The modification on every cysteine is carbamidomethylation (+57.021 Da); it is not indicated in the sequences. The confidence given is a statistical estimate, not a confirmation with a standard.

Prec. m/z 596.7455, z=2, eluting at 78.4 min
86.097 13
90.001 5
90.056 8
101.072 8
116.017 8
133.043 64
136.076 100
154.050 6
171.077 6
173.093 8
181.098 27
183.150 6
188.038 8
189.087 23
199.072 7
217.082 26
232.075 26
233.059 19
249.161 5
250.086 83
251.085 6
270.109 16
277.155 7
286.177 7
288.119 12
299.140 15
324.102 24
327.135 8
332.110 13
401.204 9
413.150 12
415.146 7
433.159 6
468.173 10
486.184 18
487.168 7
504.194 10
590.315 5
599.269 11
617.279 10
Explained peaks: 90.06 = y1+, 250.09 = y2+, 413.15 = y3+, 217.08 = b2+, 332.11 = b3+, 433.16 = b4+, 504.19 = b5+, 617.28 = b6+, 232.08 = y2-H2O+, 199.07 = b2-H2O+, 415.15 = b4-H2O+, 486.18 = b5-H2O+, 599.27 = b6-H2O+, 189.09 = a2+, 173.09 = internal-TA, 249.16 = internal-LY-CO, 270.11 = internal-DTA-H2O, 277.16 = internal-LY, 286.18 = internal-TAL, 288.12 = internal-DTA, 299.14 = internal-YY-CO, 324.10 = internal-YC, 327.14 = internal-YY, 401.20 = internal-DTAL, 487.17 = internal-YYC, 86.10 = immonium L/I, 133.04 = immonium C(cam), 136.08 = immonium Y
Ranked matches:
#1 SEDTALYYCA	low, 50%
#2 SEDTAIYYCA	low, 50%
These differ only by I and L, which have the same mass.
Precursor neutral mass: 1191.476 Da

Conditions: Proteins were proteolysed with trypsin. Instrument: Q Exactive HF (fragmentation by HCD).